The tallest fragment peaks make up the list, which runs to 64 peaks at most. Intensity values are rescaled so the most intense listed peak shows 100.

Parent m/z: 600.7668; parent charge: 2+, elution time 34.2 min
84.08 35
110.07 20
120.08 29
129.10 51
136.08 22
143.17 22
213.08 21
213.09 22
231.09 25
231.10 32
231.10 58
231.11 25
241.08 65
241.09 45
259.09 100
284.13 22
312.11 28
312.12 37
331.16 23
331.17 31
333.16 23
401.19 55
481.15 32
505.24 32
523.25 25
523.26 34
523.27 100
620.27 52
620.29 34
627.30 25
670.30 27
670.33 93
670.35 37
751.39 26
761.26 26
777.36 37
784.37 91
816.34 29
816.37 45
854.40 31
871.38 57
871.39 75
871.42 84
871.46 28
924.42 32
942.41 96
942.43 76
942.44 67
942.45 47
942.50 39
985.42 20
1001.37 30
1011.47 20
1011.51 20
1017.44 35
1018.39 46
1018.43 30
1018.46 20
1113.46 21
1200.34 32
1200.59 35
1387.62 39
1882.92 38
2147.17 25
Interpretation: EEASNFRSNF - 0.99
PTMs: none
Calculated mass: 1199.5207 Da
Mass error: -1.4 ppm
Matched intensity: 35%
Cleavages seen: 5 of 9
From protein: Proteasome subunit alpha type-3 (PSMA3, P25788)
Location: 94-103
Peaks accounted for: 120.08 = imm(F), 231.10 = a2, 241.08 = b2-H2O, 259.09 = b2, 312.11 = b3-H2O, 505.24 = y4-H2O, 523.27 = y4, 670.33 = y5, 784.37 = y6, 816.37 = b7-H2O, 854.40 = y7-NH3, 871.42 = y7, 924.42 = y8-H2O, 942.44 = y8, 1017.44 = b9-H2O, 1018.43 = b9-NH3

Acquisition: The sample under study is from Homo sapiens. The sample: strain: LCL 721.220; material: B-lymphoblast cell line; genotype: HLA-B*44:02 with tapasin; extract: MHC class I immunoaffinity purified peptides, acid eluted; fraction: 2. Peptides analyzed as is, no protease digest. Instrument used: TripleTOF 5600.